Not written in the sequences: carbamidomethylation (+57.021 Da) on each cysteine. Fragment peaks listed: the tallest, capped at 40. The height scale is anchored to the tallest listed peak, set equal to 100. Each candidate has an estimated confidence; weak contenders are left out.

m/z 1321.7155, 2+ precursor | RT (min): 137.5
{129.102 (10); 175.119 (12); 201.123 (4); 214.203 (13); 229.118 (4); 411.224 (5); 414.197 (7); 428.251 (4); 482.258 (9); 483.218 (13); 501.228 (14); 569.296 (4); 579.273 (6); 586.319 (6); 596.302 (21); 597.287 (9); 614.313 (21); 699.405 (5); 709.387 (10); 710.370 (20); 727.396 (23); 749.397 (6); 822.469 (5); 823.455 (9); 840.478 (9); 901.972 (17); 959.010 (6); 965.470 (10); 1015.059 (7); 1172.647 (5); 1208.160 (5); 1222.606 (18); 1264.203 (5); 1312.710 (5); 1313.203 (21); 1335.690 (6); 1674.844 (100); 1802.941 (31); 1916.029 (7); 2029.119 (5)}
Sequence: DIANSILIKPNQIGTVSETMQTIR
How sure: 0.99
Formula: C113H196N32O38S | Theoretical neutral mass: 2641.4109 Da | Precursor error: +2.1 ppm | Intensity explained: 88% | Bonds covered: 13 of 23 | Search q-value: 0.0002 | Residues whose order the peaks leave open: A3-N4, P10-Q12, G14-V16, S17-E18, T19-I23
Fragment annotation: 175.12 = y1 | 201.12 = a2 | 229.12 = b2 | 414.20 = b4 | 428.25 = int(NSIL) | 483.22 = b5-H2O | 501.23 = b5 | 586.32 = a6 | 596.30 = b6-H2O | 597.29 = b6-NH3 | 614.31 = b6 | 699.41 = a7 | 709.39 = b7-H2O | 710.37 = b7-NH3 | 727.40 = b7 | 749.40 = y6 | 822.47 = b8-H2O | 823.46 = b8-NH3 | 840.48 = b8 | 901.97 = y16(2+) | 965.47 = y8 | 1015.06 = y18(2+) | 1222.61 = y11 | 1264.20 = y23(2+) | 1312.71 = prec-H2O(2+) | 1313.20 = prec-NH3(2+) | 1335.69 = y12 | 1674.84 = y15 | 1802.94 = y16 | 1916.03 = y17 | 2029.12 = y18

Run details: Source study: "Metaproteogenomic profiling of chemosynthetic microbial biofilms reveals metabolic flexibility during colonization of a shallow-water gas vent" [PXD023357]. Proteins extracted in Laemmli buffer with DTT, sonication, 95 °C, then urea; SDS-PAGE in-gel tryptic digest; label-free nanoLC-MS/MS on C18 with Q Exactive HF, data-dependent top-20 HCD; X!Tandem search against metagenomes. Recorded for this sample: organism: microbial mat metagenome (Epsilon- and Gammaproteobacteria); material: filamentous microbial biofilm; setting: shallow-water marine gas vent, about 3 m depth; extract: total protein, Laemmli buffer and urea, in-gel trypsin digest; method: label-free nanoLC-MS/MS, C18, Q Exactive HF, data-dependent acquisition. Protein cleavage by trypsin.